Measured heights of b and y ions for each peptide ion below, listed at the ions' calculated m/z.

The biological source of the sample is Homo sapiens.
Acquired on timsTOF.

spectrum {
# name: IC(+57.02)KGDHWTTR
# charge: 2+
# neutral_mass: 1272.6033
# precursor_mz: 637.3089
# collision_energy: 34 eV
peak_mz, int, Ion
276.167, 41, y(2)
377.214, 33, y(3)
402.217, 38, b(3)
563.294, 66, y(4)
574.265, 50, b(5)
700.353, 70, y(5)
711.324, 56, b(6)
815.379, 30, y(6)
872.401, 100, y(7)
897.404, 15, b(7)
998.451, 12, b(8)
1000.496, 64, y(8)
1099.499, 14, b(9)
1160.527, 33, y(9)
}

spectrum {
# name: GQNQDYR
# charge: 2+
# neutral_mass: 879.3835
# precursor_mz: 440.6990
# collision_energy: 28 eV
peak_mz, int, Ion
300.130, 7, b(3)
338.182, 73, y(2)
453.209, 27, y(3)
581.268, 45, y(4)
695.311, 100, y(5)
706.279, 14, b(6)
823.369, 3, y(6)
}

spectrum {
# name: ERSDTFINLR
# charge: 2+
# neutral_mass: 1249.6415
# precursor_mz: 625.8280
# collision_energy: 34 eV
peak_mz, int, Ion
286.151, 46, b(2)
402.246, 66, y(3)
488.210, 63, b(4)
515.330, 41, y(4)
589.258, 40, b(5)
662.398, 25, y(5)
736.326, 100, b(6)
763.446, 14, y(6)
878.473, 27, y(7)
963.453, 28, b(8)
965.505, 5, y(8)
1076.537, 43, b(9)
}

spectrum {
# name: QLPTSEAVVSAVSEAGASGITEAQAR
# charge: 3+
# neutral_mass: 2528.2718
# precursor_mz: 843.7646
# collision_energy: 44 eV
peak_mz, int, Ion
374.215, 9, y(3)
445.252, 34, y(4)
502.262, 60, y(10)(2+)
574.294, 45, y(5)
656.325, 69, b(6)
675.342, 62, y(6)
727.362, 37, b(7)
788.426, 18, y(7)
826.430, 85, b(8)
845.448, 100, y(8)
925.499, 48, b(9)
932.480, 43, y(9)
1003.517, 67, y(10)
1060.538, 30, y(11)
1083.568, 70, b(11)
1131.575, 35, y(12)
}

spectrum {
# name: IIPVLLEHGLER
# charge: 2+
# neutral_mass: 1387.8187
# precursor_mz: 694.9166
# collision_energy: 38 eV
peak_mz, int, Ion
324.228, 35, b(3)
423.297, 10, b(4)
474.267, 10, y(4)
536.381, 28, b(5)
611.326, 79, y(5)
740.369, 100, y(6)
778.507, 9, b(7)
853.453, 64, y(7)
966.537, 40, y(8)
972.588, 15, b(9)
1065.605, 8, y(9)
1162.658, 18, y(10)
}

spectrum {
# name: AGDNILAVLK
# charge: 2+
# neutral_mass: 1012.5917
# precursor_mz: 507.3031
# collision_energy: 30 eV
peak_mz, int, Ion
244.093, 70, b(3)
260.197, 89, y(2)
358.136, 57, b(4)
359.265, 77, y(3)
430.302, 100, y(4)
471.220, 32, b(5)
543.386, 93, y(5)
584.304, 70, b(6)
656.471, 57, y(6)
770.513, 49, y(7)
885.540, 10, y(8)
942.562, 22, y(9)
}

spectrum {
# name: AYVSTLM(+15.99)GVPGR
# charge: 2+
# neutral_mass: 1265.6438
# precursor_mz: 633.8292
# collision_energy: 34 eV
peak_mz, int, Ion
235.108, 100, b(2)
334.176, 33, b(3)
421.208, 67, b(4)
485.283, 61, y(5)
632.318, 63, y(6)
635.340, 72, b(6)
745.403, 46, y(7)
846.450, 37, y(8)
933.482, 56, y(9)
1032.551, 36, y(10)
}

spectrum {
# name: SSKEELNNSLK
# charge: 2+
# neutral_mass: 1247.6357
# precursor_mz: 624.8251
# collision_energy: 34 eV
peak_mz, int, Ion
260.197, 100, y(2)
432.209, 78, b(4)
561.251, 50, b(5)
575.315, 82, y(5)
688.399, 38, y(6)
788.378, 30, b(7)
817.441, 65, y(7)
946.484, 48, y(8)
1074.579, 21, y(9)
1102.537, 37, b(10)
}

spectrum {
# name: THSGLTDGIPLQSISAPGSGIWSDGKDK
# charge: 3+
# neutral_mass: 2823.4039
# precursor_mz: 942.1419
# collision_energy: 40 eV
peak_mz, int, Ion
239.114, 83, b(2)
385.177, 70, b(8)(2+)
447.256, 48, y(4)
496.251, 72, b(5)
623.807, 65, y(12)(2+)
649.315, 100, y(6)
654.333, 73, b(13)(2+)
659.325, 8, y(13)(2+)
702.841, 82, y(14)(2+)
769.348, 32, b(8)
789.910, 56, b(16)(2+)
802.899, 57, y(16)(2+)
835.394, 47, y(7)
882.432, 49, b(9)
948.479, 32, y(8)
971.997, 64, y(19)(2+)
1005.500, 49, y(9)
1092.568, 19, b(11)
1149.553, 20, y(11)
1220.627, 30, b(12)
1246.606, 18, y(12)
1250.140, 67, y(25)(2+)
1404.675, 52, y(14)
1578.812, 34, b(16)
}

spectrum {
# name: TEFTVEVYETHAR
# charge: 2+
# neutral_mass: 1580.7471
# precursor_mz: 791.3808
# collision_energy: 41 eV
peak_mz, int, Ion
231.098, 42, b(2)
378.166, 42, b(3)
383.215, 49, y(3)
479.214, 55, b(4)
484.263, 29, y(4)
578.282, 32, b(5)
613.305, 59, y(5)
707.325, 37, b(6)
776.369, 63, y(6)
806.393, 33, b(7)
875.437, 36, y(7)
1004.480, 100, y(8)
1103.548, 38, y(9)
1204.596, 28, y(10)
}